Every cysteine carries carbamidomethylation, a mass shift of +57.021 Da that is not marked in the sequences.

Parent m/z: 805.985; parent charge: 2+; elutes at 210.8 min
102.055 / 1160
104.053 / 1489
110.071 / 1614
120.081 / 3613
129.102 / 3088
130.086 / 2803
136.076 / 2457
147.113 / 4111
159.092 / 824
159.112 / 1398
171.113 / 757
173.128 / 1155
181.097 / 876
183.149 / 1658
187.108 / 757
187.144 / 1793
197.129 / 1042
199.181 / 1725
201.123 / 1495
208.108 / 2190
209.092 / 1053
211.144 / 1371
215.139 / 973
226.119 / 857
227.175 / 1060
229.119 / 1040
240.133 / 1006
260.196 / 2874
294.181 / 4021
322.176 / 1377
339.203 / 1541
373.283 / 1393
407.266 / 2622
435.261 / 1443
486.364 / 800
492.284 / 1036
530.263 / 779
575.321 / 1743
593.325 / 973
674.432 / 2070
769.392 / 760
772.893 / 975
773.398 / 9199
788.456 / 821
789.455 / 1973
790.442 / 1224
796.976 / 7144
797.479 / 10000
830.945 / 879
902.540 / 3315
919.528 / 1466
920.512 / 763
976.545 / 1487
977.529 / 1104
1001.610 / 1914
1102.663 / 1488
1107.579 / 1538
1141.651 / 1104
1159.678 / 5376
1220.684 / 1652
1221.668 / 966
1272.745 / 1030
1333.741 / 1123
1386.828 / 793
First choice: QPLLGTVIDGMLLLK
Certainty: 99%
Mods: none | Elemental formula: C74H131N17O20S | Intensity explained: 66% | Bonds covered: 12 of 14 | Protein match: Liver carboxylesterase 1 (CES1, P23141) | Residues: 316-330 | Residues whose order the peaks leave open: Q1-P2, G10-M11
Peak identities: {"imm. M": 104.053, "y1-H2O": 129.102, "y1-NH3": 130.086, "y1": 147.113, "internal-LG": 171.113, "internal-TV-CO": 173.128, "internal-PL-CO": 183.149, "internal-LL-CO": 199.181, "internal-TV": 201.123, "b2-H2O": 208.108, "b2-NH3": 209.092, "internal-PL": 211.144, "b2": 226.119, "internal-LL": 227.175, "internal-ID": 229.119, "y2": 260.196, "b3-NH3": 322.176, "b3": 339.203, "y3": 373.283, "b4-NH3": 435.261, "y4": 486.364, "b5-NH3": 492.284, "b6-NH3": 593.325, "y6": 674.432, "y7": 789.455, "precursor-H2O²⁺": 796.976, "precursor-NH3²⁺": 797.479, "y8": 902.540, "b9-H2O": 919.528, "b9-NH3": 920.512, "b10-H2O": 976.545, "b10-NH3": 977.529, "y9": 1001.610, "y10": 1102.663, "b11-H2O": 1107.579, "y11": 1159.678, "b12-H2O": 1220.684, "b12-NH3": 1221.668, "y12": 1272.745, "b13-H2O": 1333.741}

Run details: The sample material stems from Homo sapiens. Sample details: method: Q Exactive, LC-MS/MS. Fragmentation type: HCD.